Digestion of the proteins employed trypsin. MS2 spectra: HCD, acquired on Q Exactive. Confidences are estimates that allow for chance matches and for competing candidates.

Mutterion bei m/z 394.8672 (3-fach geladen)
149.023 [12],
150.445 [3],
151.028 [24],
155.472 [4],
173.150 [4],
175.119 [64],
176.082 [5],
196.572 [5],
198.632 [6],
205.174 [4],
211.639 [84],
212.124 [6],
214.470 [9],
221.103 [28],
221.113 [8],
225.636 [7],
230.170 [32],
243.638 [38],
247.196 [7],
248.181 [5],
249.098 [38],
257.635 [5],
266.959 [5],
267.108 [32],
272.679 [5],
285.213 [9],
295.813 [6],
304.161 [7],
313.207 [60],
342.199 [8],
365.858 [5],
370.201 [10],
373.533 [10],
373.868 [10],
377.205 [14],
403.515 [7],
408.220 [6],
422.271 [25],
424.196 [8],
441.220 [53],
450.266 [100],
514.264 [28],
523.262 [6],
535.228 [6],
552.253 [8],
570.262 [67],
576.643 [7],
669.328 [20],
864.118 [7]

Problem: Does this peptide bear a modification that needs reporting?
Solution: Yes. What should be reported: a TMT 6/10/11-plex tag on the N-terminus and oxidation on M1.

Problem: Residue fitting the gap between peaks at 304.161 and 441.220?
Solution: Observed 137.059, residue mass 137.059, matched to histidine (H).

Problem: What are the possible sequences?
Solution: [TMT6plex]-M[Oxidation]HVEHER (99%)

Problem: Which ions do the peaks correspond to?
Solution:
175.119 y1
221.113 y3++
230.170 tag ion
257.635 b2++
304.161 y2
373.533 parent-CH4SO+++
373.868 parent-CH4SO+++ isotope
377.205 b1
424.196 y3-NH3
441.220 y3
450.266 b2-CH4SO
514.264 b2
552.253 y4-H2O
570.262 y4
669.328 y5

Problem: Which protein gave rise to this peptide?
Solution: Scaffold attachment factor B1 (SAFB, Q15424), residues 674 to 680.